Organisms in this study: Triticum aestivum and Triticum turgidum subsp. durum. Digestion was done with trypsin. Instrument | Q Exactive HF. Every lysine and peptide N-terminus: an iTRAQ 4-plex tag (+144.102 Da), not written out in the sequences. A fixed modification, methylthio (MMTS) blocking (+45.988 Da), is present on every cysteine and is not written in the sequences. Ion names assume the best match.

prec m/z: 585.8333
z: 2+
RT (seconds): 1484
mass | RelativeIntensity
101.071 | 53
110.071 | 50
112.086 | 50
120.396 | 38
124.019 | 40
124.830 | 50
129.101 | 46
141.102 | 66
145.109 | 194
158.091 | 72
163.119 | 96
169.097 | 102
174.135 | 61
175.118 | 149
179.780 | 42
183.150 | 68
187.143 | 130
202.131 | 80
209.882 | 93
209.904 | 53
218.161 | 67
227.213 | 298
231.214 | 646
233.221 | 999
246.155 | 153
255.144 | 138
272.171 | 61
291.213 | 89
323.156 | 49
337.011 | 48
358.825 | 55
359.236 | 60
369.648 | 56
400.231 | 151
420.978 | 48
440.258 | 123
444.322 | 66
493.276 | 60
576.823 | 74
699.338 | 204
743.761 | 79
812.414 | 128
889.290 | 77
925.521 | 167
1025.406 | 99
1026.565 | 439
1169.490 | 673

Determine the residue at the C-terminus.
That is arginine (R).

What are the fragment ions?
175.12 [y_1 +R], 272.17 [y_2 +P], 440.26 [y_4 +PA], 699.34 [y_7 +DGS], 812.41 [y_8 +L], 925.52 [y_9 +L], 246.16 [b_1 +T], 359.24 [b_2 +L], 158.09 [y_1-NH3], 255.14 [y_2-NH3], 218.16 [a_1], 444.32 [a_3], 576.82 [p-H2O++], 112.09 [immonium R-NH3], 145.11 [intact tag]

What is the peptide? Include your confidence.
TLLDGSPAPR (confident, 99%)

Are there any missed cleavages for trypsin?
No missed sites.

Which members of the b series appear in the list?
b1 and b2.

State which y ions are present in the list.
y1, y2, y4, y7, y8 and y9.